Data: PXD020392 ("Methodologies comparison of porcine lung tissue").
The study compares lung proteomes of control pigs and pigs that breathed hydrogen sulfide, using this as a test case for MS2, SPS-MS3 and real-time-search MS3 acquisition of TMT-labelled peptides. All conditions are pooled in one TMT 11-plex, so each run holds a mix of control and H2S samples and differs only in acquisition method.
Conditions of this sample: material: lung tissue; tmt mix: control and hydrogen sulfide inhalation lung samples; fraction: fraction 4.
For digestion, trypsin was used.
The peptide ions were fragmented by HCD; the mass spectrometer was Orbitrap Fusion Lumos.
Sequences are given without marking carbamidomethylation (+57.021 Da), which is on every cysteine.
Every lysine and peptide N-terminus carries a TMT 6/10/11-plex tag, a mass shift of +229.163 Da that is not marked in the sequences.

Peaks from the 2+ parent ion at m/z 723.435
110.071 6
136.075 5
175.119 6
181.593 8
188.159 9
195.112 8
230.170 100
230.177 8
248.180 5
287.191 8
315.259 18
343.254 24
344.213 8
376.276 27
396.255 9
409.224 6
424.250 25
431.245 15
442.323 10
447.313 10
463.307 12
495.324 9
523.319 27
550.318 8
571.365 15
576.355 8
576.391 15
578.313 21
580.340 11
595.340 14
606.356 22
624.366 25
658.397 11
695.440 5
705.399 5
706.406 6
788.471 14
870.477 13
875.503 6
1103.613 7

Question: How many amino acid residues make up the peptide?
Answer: It has 9 residues.

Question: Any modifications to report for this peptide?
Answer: No, there is none to report.

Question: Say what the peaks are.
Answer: 376.276 [y1]; 463.307 [y2]; 576.391 [y3]; 788.471 [y5]; 875.503 [y6]; 1103.613 [y8]; 343.254 [b1]; 442.323 [b2]; 571.365 [b3]; 658.397 [b4]; 870.477 [b6]; 315.259 [a1]; 230.170 [cleaved tag]

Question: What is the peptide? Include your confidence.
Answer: IVESPDISK
Confidence in the match: 99%
Other contenders: nothing close

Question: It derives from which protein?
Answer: SEC23-interacting protein (A0A8D1PM02), residues 929 to 937; the same sequence is also encoded elsewhere (other genes: 24).

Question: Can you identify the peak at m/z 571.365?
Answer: The signal at m/z 571.365 corresponds to b3, namely the first 3 residues (IVE), charge 1+.

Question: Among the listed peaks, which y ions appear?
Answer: y1, y2, y3, y5, y6 and y8.